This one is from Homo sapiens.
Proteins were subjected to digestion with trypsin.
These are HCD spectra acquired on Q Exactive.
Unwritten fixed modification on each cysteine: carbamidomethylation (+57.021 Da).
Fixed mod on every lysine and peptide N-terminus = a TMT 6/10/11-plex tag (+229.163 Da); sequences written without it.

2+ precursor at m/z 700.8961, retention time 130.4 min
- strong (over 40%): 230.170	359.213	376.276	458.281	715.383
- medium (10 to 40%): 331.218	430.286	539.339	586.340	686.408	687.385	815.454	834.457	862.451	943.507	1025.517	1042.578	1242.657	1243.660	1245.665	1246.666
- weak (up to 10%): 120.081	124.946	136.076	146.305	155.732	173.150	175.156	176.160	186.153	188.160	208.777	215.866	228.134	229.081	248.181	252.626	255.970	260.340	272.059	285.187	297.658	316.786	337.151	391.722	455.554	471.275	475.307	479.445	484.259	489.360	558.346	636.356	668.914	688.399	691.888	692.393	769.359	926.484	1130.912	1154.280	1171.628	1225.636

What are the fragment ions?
{"y1 +K": 376.276, "y2 +Y": 539.339, "y3 +F": 686.408, "y4 +E": 815.454, "y5 +Q": 943.507, "y6 +V": 1042.578, "b1 +E": 359.213, "b2 +V": 458.281, "b3 +Q": 586.340, "b4 +E": 715.383, "b5 +F": 862.451, "b6 +Y": 1025.517, "y5-NH3": 926.484, "a1": 331.218, "a2": 430.286, "a3": 558.346, "a4": 687.385, "a5": 834.457, "p-H2O++": 691.888, "internal VQ": 228.134, "imm. F": 120.081, "imm. Y": 136.076, "whole tag": 230.170, "p-H2O++ isotope": 692.393}

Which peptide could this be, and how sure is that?
EVQEFYK
Match confidence: confident

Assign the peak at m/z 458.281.
m/z 458.281 is identified as b2, representing the first 2 residues (EV), charge 1+.

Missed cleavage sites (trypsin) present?
Zero missed sites.

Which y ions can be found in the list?
y1, y2, y3, y4, y5 and y6.

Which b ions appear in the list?
b1, b2, b3, b4, b5 and b6.